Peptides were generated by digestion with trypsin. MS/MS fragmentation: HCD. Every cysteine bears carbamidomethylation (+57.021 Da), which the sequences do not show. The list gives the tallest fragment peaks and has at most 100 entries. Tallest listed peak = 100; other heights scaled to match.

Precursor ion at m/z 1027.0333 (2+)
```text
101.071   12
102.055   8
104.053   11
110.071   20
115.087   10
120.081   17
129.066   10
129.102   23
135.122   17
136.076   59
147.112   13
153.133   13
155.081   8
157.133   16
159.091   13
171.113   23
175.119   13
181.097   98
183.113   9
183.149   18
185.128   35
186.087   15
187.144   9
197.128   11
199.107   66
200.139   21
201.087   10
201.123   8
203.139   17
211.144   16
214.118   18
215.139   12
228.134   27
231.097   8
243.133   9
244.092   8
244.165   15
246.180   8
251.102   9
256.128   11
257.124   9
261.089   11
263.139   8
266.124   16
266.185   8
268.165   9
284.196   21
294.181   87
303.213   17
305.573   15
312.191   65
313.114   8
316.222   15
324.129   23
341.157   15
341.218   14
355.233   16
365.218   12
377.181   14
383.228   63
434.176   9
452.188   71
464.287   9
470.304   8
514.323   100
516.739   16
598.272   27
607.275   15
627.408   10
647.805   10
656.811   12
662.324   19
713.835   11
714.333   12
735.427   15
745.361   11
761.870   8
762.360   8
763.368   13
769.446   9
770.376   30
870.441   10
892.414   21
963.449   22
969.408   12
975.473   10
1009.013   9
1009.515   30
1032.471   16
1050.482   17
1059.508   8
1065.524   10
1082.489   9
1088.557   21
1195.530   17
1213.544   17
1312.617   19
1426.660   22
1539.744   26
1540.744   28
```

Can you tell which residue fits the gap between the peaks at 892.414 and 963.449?
The separation is 71.035, consistent with alanine (A) at residue mass 71.037.

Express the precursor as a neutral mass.
2052.052 Da, the result of (m/z minus 1.00728) times 2.

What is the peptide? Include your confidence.
ADHQPLTEASYVNLPTIAL [99%]

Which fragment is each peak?
immonium Q	101.071
immonium E	102.055
immonium H	110.071
immonium Y	136.076
y2-H2O	185.128
y2	203.139
internal PLT-H2O	294.181
internal PLT	312.191
y3	316.222
b3	324.129
internal YVN	377.181
internal PTIA	383.228
b4-H2O	434.176
b4	452.188
y5	514.323
b10-H2O 2+	516.739
b11-H2O 2+	598.272
b11 2+	607.275
y6	627.408
b12-H2O 2+	647.805
b12 2+	656.811
b6	662.324
b13 2+	713.835
b13 2+ iso1	714.333
b7-H2O	745.361
b14-NH3 2+	761.870
b7	763.368
b14 2+	770.376
b8	892.414
b9	963.449
b10-H2O	1032.471
b10	1050.482
b11-H2O	1195.530
b11	1213.544
b12	1312.617
b13	1426.660
b14	1539.744
b14 iso1	1540.744

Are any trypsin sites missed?
No site was missed.

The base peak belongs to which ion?
Peak m/z 514.323 -> y5: the last 5 residues (PTIAL), charge 1+.